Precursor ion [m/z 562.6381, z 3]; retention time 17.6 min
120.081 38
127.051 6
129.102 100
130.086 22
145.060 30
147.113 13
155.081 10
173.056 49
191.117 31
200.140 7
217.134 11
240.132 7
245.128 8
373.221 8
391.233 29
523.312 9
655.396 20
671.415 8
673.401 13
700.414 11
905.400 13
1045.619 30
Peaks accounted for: 120.081 [F immonium], 129.102 [y1-H2O], 130.086 [y1-NH3], 145.060 [a2], 147.113 [y1], 155.081 [internal GP], 173.056 [b2], 200.140 [internal AK], 217.134 [internal PF-CO], 245.128 [internal PF], 373.221 [y3-H2O], 391.233 [y3], 523.312 [y9++], 655.396 [internal PFKGPK], 673.401 [y6], 1045.619 [y9]
Match: DGDGPAKPFKGPKPFK
How sure: 0.90
Elemental formula: C79H120N20O21
Error: -0.7 ppm
Explained intensity: 84%
Bonds covered: 5 of 15
Taxon: Caulobacter vibrioides
Measured neutral mass: 1684.892 Da
Order not fixed by the main ion series: D1-G2, D3-K7, P8-K10, G11-K13, P14-F15

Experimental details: The sample material stems from Caulobacter vibrioides. Sample conditions: strain: NA1000 derivative; material: cells; extract: anti-FLAG co-immunoprecipitation after formaldehyde crosslinking. Digestion: trypsin. The instrument in this experiment was Q Exactive Plus; ions were fragmented by HCD.